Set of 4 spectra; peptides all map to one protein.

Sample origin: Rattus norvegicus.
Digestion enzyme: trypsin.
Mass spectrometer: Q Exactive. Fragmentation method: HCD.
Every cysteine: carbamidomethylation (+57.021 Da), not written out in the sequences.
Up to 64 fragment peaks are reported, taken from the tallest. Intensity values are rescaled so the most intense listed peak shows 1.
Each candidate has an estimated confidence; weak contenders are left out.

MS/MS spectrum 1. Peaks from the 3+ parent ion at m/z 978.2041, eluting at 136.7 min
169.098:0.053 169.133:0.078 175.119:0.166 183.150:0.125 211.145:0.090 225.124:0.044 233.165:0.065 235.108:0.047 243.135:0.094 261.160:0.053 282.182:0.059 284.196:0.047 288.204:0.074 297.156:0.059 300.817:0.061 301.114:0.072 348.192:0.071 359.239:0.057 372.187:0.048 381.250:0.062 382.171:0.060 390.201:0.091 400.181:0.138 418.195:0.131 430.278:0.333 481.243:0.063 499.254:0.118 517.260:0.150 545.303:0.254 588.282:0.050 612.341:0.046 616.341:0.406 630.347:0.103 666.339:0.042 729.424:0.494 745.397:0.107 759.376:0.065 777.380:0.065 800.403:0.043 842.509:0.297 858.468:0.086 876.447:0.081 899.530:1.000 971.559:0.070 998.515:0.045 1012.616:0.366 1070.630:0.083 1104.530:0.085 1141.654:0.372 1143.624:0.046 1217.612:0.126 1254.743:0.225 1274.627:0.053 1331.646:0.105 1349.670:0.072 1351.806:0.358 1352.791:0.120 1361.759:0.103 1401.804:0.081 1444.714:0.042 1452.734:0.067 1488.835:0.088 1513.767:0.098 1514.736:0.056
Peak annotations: y9 at 899.530 | y7 at 729.424 | y6 at 616.341 | y11 at 1141.654 | y10 at 1012.616 | y4 at 430.278 | y8 at 842.509 | y5 at 545.303 | y12 at 1254.743 | y1 at 175.119 | b6 at 517.260 | b5-H2O at 400.181 | b5 at 418.195 | b12 at 1217.612 | b6-H2O at 499.254 | b14 at 1331.646 | b7 at 630.347 | b16-H2O at 1513.767 | int LE at 243.135 | int FLE at 390.201 | y14 at 1488.835 | b11 at 1104.530 | b9 at 876.447 | y13 at 1401.804 | y2 at 288.204 | b4-H2O at 301.114 | int LSF at 348.192 | int FL-CO at 233.165 | b8-H2O at 759.376 | b8 at 777.380 | y3 at 359.239 | b16-NH3 at 1514.736 | int FL at 261.160 | b13 at 1274.627 | int SF at 235.108 | int LGI at 284.196 | y22-NH3++ at 1143.624 | b7-H2O at 612.341 | int LE-H2O at 225.124
Rank 1: SGSSVVLM[+15.9949]VNNLGGLSFLELGIIADAAIR
Confidence in the match: 99%

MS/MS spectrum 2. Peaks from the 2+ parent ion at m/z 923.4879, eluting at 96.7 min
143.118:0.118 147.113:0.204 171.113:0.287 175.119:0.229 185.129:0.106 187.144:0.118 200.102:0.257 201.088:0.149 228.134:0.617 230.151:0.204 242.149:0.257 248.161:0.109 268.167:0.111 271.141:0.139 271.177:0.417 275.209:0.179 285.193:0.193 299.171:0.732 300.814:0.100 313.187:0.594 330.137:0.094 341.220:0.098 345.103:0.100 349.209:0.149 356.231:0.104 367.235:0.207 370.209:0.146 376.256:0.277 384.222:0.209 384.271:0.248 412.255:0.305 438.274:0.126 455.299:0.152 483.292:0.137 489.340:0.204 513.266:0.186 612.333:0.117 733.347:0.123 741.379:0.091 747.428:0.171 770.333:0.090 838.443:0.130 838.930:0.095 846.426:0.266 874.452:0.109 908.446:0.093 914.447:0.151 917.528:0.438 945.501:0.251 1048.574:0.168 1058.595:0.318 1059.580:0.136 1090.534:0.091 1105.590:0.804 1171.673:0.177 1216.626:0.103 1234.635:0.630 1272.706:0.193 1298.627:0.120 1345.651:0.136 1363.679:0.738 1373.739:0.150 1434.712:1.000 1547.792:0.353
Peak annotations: y13 at 1434.712 | y10 at 1105.590 | y12 at 1363.679 | b4 at 299.171 | y11 at 1234.635 | b3 at 228.134 | int AGAL at 313.187 | y8 at 917.528 | a4 at 271.177 | y14 at 1547.792 | b5 at 412.255 | b2 at 171.113 | y3 at 376.256 | int AGA at 200.102 | int GAL at 242.149 | y1 at 147.113 | int TK at 230.151 | y4 at 489.340 | y2 at 275.209 | y6 at 747.428 | y9 at 1048.574 | a6 at 455.299 | int AE at 201.088 | b6 at 483.292 | y12-H2O at 1345.651 | y16++ at 838.443 | a2 at 143.118 | b7 at 612.333 | int AL at 185.129 | y11-H2O at 1216.626 | b8 at 741.379
Rank 1: VAGALAEEGMGLEEITKK
Confidence in the match: 99%

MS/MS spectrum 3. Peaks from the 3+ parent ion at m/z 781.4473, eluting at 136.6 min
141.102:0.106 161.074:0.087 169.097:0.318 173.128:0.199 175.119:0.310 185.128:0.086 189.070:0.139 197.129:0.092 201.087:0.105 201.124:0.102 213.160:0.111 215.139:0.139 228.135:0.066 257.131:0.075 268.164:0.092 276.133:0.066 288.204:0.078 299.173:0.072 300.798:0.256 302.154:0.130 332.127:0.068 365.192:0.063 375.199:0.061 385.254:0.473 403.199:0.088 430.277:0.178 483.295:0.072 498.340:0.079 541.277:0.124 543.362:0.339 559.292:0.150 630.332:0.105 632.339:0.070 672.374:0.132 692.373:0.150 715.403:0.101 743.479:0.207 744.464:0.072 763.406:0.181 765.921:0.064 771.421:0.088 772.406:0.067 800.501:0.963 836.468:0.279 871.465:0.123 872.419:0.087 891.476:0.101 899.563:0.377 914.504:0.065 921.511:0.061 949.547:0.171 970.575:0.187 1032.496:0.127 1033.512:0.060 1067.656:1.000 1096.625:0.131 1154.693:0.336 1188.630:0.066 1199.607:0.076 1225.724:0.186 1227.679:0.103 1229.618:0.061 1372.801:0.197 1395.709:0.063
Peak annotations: y11 at 1067.656 | y8 at 800.501 | y9 at 899.563 | y5 at 543.362 | y12 at 1154.693 | int PA at 169.097 | y1 at 175.119 | y7 at 743.479 | int SI-CO at 173.128 | y14 at 1372.801 | y21++ at 970.575 | y13 at 1225.724 | y4 at 430.277 | b6 at 559.292 | b2 at 189.070 | int LT at 215.139 | b7 at 672.374 | b3 at 302.154 | b6-H2O at 541.277 | b10 at 871.465 | int VI at 213.160 | int PA-CO at 141.102 | int SI at 201.124 | int LT-H2O at 197.129 | int PAV at 268.164 | b4 at 403.199 | a2 at 161.074 | int IA at 185.128 | y2 at 288.204 | int AGAV at 299.173 | int GAV at 228.135 | b13 at 1188.630
Rank 1: GMLTGVIAGAVFASPAVGSILAAIR
Confidence in the match: 99%

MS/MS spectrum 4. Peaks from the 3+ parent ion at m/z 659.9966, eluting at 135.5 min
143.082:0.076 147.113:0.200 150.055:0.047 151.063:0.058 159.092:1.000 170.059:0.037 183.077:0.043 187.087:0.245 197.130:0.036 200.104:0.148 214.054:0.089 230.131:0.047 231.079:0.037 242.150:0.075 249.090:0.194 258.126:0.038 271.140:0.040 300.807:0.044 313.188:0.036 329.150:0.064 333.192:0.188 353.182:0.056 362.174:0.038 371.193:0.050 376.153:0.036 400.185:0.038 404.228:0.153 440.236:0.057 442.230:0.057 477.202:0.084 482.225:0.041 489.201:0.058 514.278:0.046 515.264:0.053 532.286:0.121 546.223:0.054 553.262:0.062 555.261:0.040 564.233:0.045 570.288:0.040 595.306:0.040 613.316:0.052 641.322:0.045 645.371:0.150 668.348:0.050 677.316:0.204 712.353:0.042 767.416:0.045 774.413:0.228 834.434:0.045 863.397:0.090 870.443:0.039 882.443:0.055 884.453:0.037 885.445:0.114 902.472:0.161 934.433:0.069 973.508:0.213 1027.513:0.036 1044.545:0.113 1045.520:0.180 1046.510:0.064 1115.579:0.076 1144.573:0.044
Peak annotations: W immonium at 159.092 | y6 at 774.413 | y8 at 973.508 | b6 at 677.316 | y1 at 147.113 | b2 at 249.090 | y2 at 333.192 | y7 at 902.472 | y3 at 404.228 | y5 at 645.371 | int AQ at 200.104 | y4 at 532.286 | y7-NH3 at 885.445 | y9 at 1044.545 | b7 at 863.397 | b4 at 477.202 | y10 at 1115.579 | int AA at 143.082 | int LQ at 242.150 | b8 at 934.433 | int AQEL at 442.230 | int QEL-H2O at 353.182 | b5-H2O at 546.223 | y4-NH3 at 515.264 | b6-CH4SO at 613.316 | int QEL at 371.193 | y4-H2O at 514.278 | b5 at 564.233 | int AAQ at 271.140 | b3 at 362.174 | int AAQE at 400.185 | b2-H2O at 231.079 | y7-H2O at 884.453 | int M[+15.9949]LD at 376.153 | int LQA at 313.188 | y9-NH3 at 1027.513
Rank 1: TM[+15.9949]LDSLWAAAQELQAWK
Confidence in the match: 99%

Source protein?
Triokinase/FMN cyclase (Tkfc, Q4KLZ6).

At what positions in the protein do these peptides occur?
GMLTGVIAGAVFASPAVGSILAAIR (70-94), VAGALAEEGMGLEEITKK (163-180), SGSSVVLMVNNLGGLSFLELGIIADAAIR (258-286), TMLDSLWAAAQELQAWK (494-510).

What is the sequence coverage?
covered=89; length=578 residues; coverage=15%